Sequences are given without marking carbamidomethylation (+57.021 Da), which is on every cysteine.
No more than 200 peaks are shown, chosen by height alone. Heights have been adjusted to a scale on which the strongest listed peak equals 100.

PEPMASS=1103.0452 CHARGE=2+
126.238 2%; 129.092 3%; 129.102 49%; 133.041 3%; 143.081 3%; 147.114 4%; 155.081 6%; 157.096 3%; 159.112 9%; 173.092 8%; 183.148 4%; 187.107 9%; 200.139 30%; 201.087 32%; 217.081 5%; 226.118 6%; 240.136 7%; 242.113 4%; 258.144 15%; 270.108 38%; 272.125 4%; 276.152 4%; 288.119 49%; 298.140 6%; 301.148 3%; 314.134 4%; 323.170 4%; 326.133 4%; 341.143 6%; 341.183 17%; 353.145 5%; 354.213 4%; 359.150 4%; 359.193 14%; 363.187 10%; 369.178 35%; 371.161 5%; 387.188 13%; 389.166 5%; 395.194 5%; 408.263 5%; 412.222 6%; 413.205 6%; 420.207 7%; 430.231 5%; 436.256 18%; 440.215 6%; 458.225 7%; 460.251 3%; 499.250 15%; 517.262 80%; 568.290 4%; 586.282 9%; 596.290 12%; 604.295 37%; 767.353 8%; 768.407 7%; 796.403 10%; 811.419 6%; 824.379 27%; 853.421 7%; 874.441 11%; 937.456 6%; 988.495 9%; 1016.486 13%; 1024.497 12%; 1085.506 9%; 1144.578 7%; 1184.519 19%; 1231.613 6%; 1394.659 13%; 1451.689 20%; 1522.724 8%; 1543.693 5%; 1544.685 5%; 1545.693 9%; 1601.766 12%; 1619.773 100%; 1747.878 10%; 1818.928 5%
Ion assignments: y_1 +K at 147.114; y_2 +E at 276.152; y_3 +S at 363.187; y_4 +G at 420.207; y_5 +P at 517.262; y_6 +S at 604.295; y_7 +Y at 767.353; y_8 +G at 824.379; y_9 +L at 937.456; y_10 +S at 1024.497; y_11 +C at 1184.519; y_13 +PI at 1394.659; y_14 +G at 1451.689; y_15 +A at 1522.724; y_16 +P at 1619.773; y_17 +K at 1747.878; y_17^2 at 874.441; y_18 +A at 1818.928; b_2 +AE at 201.087; b_3 +S at 288.119; b_4 +V at 387.188; b_5 +A at 458.225; b_9 at 811.419; y_1-H2O at 129.102; y_2-H2O at 258.144; y_5-H2O at 499.250; y_6-H2O at 586.282; y_16-H2O at 1601.766; b_3-H2O at 270.108; b_4-H2O at 369.178; b_5-H2O at 440.215; a_2 at 173.092; a_4 at 359.193; a_5 at 430.231; int. GP at 155.081; int. SV-CO at 159.112; int. SV at 187.107; int. AK at 200.139; int. ES at 217.081; int. PAG at 226.118; int. SPG at 242.113; int. PAGP at 323.170; int. KPAG at 354.213; int. PAGPI at 436.256; int. PAGPIC at 596.290
Possible peptides:
- AESVAKPAGPICSLGYSPGSEK - 99%
Modified residues: only the fixed ones; Elemental formula: C95H153N25O33S; Explained intensity: 80%; Bonds covered: 19 of 21; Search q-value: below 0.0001; Protein match: SAG-related sequence SRS44 (SRS44, S8EZL1); Location: 1118-1139; Taxon: Toxoplasma gondii; Observed mass: 2204.076 Da; Residues the ladder does not order: A1-E2, P10-I11

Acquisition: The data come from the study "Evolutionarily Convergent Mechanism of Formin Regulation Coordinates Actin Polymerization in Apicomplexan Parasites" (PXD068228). Sample origin: Toxoplasma gondii ME49. Conditions of this sample: strain: ME49; extract: in-gel tryptic digest. The protein sample was treated with trypsin for digestion. These spectra were measured on Orbitrap Eclipse.